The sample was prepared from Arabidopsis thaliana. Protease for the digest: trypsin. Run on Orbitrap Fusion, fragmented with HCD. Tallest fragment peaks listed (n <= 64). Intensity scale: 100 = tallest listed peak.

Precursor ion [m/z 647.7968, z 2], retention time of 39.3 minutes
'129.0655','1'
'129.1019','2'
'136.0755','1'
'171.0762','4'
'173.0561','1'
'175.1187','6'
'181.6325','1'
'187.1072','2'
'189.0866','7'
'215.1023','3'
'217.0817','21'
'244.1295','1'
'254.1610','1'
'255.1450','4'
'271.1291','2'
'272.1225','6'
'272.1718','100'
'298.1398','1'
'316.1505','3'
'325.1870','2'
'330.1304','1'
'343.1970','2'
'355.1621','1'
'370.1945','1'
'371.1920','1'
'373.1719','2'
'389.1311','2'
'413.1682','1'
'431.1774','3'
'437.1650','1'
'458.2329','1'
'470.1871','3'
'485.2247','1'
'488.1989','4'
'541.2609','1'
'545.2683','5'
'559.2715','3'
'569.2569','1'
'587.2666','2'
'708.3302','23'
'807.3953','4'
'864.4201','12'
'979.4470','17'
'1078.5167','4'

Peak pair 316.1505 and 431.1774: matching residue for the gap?
The match is aspartate (D): gap 115.0269, residue mass 115.0269.

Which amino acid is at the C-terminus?
Arginine, symbol R.

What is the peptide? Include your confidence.
1. TDVDGVYSADPR	very strong

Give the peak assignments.
| m/z | ion |
|---|---|
| 175.1187 | y1+ |
| 272.1718 | y2+ |
| 458.2329 | y4+ |
| 545.2683 | y5+ |
| 708.3302 | y6+ |
| 807.3953 | y7+ |
| 864.4201 | y8+ |
| 979.4470 | y9+ |
| 1078.5167 | y10+ |
| 217.0817 | b2+ |
| 316.1505 | b3+ |
| 431.1774 | b4+ |
| 488.1989 | b5+ |
| 587.2666 | b6+ |
| 254.1610 | y2-H2O+ |
| 255.1450 | y2-NH3+ |
| 298.1398 | b3-H2O+ |
| 413.1682 | b4-H2O+ |
| 470.1871 | b5-H2O+ |
| 569.2569 | b6-H2O+ |
| 189.0866 | a2+ |
| 559.2715 | a6+ |
| 173.0561 | int. DG |
| 187.1072 | int. DV-CO |
| 215.1023 | int. DV |
| 272.1225 | int. VDG |
| 330.1304 | int. DVD |
| 371.1920 | int. VDGV |
| 437.1650 | int. YSAD |
| 136.0755 | imm. Y |